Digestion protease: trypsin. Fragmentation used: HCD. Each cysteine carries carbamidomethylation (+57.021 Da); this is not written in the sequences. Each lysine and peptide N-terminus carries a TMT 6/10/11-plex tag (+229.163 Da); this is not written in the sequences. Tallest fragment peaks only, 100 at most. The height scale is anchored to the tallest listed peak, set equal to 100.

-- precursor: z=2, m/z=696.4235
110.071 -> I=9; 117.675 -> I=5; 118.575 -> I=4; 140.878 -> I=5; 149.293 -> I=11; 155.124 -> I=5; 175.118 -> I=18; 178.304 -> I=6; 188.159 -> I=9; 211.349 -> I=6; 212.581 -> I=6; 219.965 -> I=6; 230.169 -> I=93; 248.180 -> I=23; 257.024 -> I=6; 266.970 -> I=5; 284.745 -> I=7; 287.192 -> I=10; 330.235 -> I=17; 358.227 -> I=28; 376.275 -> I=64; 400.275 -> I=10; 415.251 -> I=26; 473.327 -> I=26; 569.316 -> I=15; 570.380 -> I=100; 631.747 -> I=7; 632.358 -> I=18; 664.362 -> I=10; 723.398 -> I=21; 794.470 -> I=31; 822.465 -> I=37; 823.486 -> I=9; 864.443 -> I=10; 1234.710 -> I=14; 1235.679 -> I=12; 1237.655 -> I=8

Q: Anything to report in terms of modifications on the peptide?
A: No, nothing to report.

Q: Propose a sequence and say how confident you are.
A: {"QGPGPGVPPK": "99%"}

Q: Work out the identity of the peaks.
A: whole tag (230.169), a1 (330.235), b1 (358.227), y1 (376.275), b2 (415.251), y2 (473.327), y3 (570.380), b6 (723.398), a7 (794.470), b7 (822.465)

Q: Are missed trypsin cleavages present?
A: No site was missed.